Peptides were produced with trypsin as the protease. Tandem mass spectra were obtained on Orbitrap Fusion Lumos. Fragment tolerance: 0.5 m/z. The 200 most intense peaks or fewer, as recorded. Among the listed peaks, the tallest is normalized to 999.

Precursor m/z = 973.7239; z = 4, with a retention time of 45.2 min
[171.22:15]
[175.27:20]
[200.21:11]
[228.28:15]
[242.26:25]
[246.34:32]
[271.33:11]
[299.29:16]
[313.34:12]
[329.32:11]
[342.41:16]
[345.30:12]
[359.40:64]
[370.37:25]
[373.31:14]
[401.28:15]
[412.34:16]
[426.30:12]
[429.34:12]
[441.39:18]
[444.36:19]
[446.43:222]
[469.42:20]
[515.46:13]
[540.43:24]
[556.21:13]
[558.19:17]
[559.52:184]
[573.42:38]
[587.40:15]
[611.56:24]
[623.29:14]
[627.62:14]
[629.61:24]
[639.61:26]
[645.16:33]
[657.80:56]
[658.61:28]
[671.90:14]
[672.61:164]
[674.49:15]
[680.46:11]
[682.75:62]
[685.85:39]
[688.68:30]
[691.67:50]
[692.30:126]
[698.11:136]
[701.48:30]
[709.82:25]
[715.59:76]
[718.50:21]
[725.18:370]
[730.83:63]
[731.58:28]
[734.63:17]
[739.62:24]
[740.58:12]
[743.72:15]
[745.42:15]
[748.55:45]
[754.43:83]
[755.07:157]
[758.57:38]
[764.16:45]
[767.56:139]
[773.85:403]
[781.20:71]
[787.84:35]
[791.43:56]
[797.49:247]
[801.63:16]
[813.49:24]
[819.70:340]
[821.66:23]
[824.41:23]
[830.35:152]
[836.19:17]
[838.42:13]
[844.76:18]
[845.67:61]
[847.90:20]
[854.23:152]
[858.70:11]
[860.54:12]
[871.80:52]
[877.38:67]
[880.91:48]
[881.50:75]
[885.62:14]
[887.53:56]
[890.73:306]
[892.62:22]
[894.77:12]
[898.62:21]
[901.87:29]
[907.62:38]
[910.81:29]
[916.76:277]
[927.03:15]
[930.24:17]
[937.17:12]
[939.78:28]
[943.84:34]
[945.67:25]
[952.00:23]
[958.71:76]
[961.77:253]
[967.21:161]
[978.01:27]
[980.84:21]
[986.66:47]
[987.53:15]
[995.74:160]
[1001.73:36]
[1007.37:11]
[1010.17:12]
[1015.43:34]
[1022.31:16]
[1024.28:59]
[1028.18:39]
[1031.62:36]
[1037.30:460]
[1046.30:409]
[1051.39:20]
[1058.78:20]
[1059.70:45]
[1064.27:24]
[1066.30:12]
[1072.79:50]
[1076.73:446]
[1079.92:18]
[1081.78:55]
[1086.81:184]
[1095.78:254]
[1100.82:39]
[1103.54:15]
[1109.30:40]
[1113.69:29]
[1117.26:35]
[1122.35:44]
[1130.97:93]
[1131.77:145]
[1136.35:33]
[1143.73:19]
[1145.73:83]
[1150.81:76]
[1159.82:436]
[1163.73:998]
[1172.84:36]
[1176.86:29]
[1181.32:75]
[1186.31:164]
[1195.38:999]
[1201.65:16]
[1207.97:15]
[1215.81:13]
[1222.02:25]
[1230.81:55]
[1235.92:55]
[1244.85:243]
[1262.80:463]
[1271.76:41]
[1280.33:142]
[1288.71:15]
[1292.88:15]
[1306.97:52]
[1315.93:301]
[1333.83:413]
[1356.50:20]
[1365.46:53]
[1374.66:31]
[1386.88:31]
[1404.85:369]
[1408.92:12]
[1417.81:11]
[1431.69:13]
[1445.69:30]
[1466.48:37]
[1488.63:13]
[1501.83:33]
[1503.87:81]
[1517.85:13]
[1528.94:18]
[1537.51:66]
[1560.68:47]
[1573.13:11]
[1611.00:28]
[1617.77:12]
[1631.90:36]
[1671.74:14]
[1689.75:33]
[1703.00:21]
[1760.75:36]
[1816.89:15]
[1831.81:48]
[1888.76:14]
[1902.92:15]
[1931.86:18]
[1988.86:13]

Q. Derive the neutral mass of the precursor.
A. The expression (m/z − 1.00728) × 4 evaluates to 3890.866 Da.

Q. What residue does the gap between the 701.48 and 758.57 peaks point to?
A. It works out to 57.09, which fits glycine (G) (residue mass 57.02).

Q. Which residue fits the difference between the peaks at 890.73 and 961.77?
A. Delta = 71.04; match: alanine (A) (residue mass 71.04).

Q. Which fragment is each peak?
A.
m/z 175.27: y1
m/z 246.34: y2
m/z 359.40: y3
m/z 446.43: y4
m/z 559.52: y5
m/z 672.61: y6
m/z 819.70: y7
m/z 890.73: y8
m/z 961.77: y9
m/z 1076.73: y10
m/z 1163.73: y11
m/z 1262.80: y12
m/z 1333.83: y13
m/z 1404.85: y14
m/z 1703.00: y18
m/z 980.84: y21 2+
m/z 573.42: b6
m/z 701.48: b7
m/z 758.57: b8
m/z 887.53: b9
m/z 1374.66: b13
m/z 1445.69: b14
m/z 1689.75: b16
m/z 1831.81: b18
m/z 916.76: b18 2+
m/z 967.21: b19 2+
m/z 995.74: b20 2+
m/z 1046.30: b21 2+
m/z 698.11: b21 3+
m/z 1095.78: b22 2+
m/z 1130.97: b23 2+
m/z 754.43: b23 3+
m/z 1159.82: b24 2+
m/z 1195.38: b25 2+
m/z 797.49: b25 3+
m/z 830.35: b26 3+
m/z 1280.33: b27 2+
m/z 1315.93: b28 2+
m/z 1365.46: b29 2+
m/z 1466.48: b31 2+
m/z 1501.83: b32 2+
m/z 1537.51: b33 2+
m/z 1611.00: b34 2+
m/z 1059.70: y10-NH3
m/z 1386.88: y14-H2O
m/z 1037.30: b21-H2O 2+
m/z 1086.81: b22-H2O 2+
m/z 1186.31: b25-H2O 2+
m/z 1145.73: y11-H2O or y35 3+
m/z 1244.85: b26 2+ or y12-H2O

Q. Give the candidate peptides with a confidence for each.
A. VGDEGDKGEKDDEADEAATGTVAGAVAAVSDAAFLLSLAR
Chance of being right: 99%

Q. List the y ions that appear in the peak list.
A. y1, y2, y3, y4, y5, y6, y7, y8, y9, y10, y11, y12, y13, y14, y18 and y21.

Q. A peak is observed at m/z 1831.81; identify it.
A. The m/z 1831.81 peak is b18, meaning the first 18 residues (VGDEGDKGEKDDEADEAA), charge 1+.

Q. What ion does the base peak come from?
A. m/z 1195.38 is labelled b25 2+, which refers to the first 25 residues (VGDEGDKGEKDDEADEAATGTVAGA), charge 2+.

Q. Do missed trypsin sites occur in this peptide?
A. Number missed: 2, directly after K7 and K10.